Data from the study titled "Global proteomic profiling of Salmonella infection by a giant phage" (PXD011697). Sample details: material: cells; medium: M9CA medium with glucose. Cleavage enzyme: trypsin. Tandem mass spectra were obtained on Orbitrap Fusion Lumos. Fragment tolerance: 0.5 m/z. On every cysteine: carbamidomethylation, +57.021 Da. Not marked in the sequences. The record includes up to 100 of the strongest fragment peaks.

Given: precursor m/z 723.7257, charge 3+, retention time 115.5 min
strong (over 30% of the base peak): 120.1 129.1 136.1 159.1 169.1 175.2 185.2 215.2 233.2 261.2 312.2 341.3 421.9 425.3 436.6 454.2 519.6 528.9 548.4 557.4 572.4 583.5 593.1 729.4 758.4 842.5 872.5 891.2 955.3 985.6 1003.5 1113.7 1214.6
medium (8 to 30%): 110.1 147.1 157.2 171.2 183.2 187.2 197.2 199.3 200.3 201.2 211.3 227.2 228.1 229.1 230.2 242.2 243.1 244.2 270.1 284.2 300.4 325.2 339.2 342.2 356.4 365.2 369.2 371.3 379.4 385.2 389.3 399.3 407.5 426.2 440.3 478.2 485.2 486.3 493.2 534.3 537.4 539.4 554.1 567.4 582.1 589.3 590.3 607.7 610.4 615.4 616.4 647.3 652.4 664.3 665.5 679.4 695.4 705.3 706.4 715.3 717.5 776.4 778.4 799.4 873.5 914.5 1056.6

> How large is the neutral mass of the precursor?
2168.155 Da, calculated as (m/z − 1.00728) × 3.

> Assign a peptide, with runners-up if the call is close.
M[Oxidation]LKPNELITGALNWFLHR, 99%

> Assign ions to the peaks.
110.1 → imm H
120.1 → imm F
159.1 → imm W
175.2 → y1
233.2 → a2
243.1 → b2-H2O
261.2 → b2
312.2 → y2
365.2 → b6^2
371.3 → b3-H2O
389.3 → b3
421.9 → b7^2
425.3 → y3
486.3 → b4
528.9 → b9^2
557.4 → y9^2 or b10^2
572.4 → y4
593.1 → b11^2
664.3 → y11^2
729.4 → b6
758.4 → y5
799.4 → b14^2
842.5 → b7 or y14^2
872.5 → y6
873.5 → y6 13C
891.2 → y15^2
955.3 → y16^2
985.6 → y7
1056.6 → y8 or b9
1113.7 → y9 or b10
1214.6 → y10

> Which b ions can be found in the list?
b2, b3, b4, b6, b7, b9, b11 and b14.

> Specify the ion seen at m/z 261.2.
The signal at m/z 261.2 corresponds to b2, namely the first 2 residues (ML), charge 1+.